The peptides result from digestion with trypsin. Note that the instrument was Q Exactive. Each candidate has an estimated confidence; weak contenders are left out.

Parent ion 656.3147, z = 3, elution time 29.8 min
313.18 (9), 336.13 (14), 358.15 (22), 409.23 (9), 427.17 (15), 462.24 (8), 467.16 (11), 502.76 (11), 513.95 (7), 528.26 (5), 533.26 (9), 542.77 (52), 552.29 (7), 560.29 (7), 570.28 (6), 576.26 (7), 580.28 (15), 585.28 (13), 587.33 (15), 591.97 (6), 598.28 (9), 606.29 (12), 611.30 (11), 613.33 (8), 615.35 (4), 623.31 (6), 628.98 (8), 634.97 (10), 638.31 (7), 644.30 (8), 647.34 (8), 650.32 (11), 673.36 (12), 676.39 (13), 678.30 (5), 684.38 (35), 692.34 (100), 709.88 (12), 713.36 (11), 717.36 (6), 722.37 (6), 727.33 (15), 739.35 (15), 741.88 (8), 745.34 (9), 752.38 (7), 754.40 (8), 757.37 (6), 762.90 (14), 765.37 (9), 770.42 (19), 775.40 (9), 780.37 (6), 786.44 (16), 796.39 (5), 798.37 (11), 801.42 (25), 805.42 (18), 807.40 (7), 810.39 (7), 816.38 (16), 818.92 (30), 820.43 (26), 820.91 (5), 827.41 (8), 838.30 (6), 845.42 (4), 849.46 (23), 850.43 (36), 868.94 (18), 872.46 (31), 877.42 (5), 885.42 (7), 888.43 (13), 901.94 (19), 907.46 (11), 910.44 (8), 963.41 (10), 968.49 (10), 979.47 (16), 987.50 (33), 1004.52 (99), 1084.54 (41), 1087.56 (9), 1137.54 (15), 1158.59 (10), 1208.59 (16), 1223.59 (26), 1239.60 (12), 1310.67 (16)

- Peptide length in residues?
  Peptide length = 17 residues.

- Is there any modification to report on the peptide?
  Yes, the peptide bears oxidation on M8.

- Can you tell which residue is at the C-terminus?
  R, that is, arginine.

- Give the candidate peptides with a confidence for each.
  EHSMIFAM[Oxidation]PSKPGEFSR - high, 99%

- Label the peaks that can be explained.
  - 336.13: b3-18
- 409.23: y3
- 502.76: y9^2
- 598.28: b5
- 638.31: b11^2
- 650.32: p-18^3
- 678.30: b12-17^2
- 692.34: y6
- 709.88: y13-64^2
- 727.33: b6-18
- 741.88: y13^2
- 745.34: b6
- 775.40: y14-64^2
- 798.37: b7-18
- 807.40: y14^2
- 816.38: b7
- 820.43: y7
- 907.46: y8
- 910.44: y16-18^2
- 963.41: b8
- 987.50: y9-17
- 1004.52: y9
- 1087.56: y10-64

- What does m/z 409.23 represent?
  You are looking at y3 at m/z 409.23, which corresponds to the last 3 residues (FSR), charge 1+.

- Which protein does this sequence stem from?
  15-cis-phytoene desaturase, chloroplastic/chromoplastic (PDS, Q07356), residues 173 to 189; it is shared, with other genes numbering 2.

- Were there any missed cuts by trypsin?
  None.